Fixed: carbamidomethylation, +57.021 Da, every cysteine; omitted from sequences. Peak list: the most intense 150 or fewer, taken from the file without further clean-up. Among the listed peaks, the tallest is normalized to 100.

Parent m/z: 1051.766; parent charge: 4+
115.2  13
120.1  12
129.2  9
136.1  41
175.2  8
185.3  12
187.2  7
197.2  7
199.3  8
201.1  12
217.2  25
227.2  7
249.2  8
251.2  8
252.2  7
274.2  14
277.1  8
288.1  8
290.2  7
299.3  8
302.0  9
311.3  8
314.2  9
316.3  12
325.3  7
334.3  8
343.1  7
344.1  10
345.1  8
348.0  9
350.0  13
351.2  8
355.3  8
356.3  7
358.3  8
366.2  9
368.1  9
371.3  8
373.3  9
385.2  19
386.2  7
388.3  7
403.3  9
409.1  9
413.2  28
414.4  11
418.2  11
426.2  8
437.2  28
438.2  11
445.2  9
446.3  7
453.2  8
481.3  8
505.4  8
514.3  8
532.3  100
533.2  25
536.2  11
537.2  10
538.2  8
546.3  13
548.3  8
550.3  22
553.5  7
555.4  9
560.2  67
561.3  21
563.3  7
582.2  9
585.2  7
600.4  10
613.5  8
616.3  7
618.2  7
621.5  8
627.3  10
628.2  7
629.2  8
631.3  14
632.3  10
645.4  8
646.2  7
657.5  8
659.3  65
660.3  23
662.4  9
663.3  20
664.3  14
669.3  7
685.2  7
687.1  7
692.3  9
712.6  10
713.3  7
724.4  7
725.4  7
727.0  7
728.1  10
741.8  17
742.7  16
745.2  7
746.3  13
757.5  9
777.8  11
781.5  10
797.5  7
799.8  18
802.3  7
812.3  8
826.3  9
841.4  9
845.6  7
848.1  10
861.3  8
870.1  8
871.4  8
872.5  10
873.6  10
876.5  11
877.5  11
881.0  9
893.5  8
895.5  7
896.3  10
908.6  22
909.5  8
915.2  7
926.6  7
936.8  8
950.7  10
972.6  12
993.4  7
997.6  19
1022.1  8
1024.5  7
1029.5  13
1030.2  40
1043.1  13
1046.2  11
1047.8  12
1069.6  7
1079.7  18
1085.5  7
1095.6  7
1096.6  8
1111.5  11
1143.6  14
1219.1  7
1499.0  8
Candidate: [-17.0265]-QFGPFVSDYAILYGYSQQVNQAM[+15.9949]DSGLRPVVDSVNAIR, 0.90
Formula: C188H283N49O59S; Calculated mass: 4203.0371 Da; Intensity explained: 26%; Cleavages seen: 13 of 37; Stretches of unproven order: Q1-G3, V6-S7, I11-V19, N20-Q21, A22-L27, V30-I37
Assigned peaks:
ion	m/z
imm. F	120.1
imm. Y	136.1
y(1)	175.2
b(3)	316.3
b(4)	413.2
b(4) M+1	414.4
a(5)	532.3
b(5)	560.2
b(5) M+1	561.3
y(11) 2+	613.5
y(6) or b(6)	659.3
b(7)	746.3
b(8)	861.3
y(17) 2+	908.6
y(9)	972.6
b(9)	1024.5
y(19) 2+	1029.5
y(10)	1069.6
b(10)	1095.6

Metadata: The sample is from Salmonella phage SPN3US. Sample details: material: cells; medium: M9CA medium with glucose. Proteins were cut into peptides with trypsin. These spectra were measured on Orbitrap Fusion Lumos. Low-resolution MS/MS; allow 0.5 m/z on fragment masses.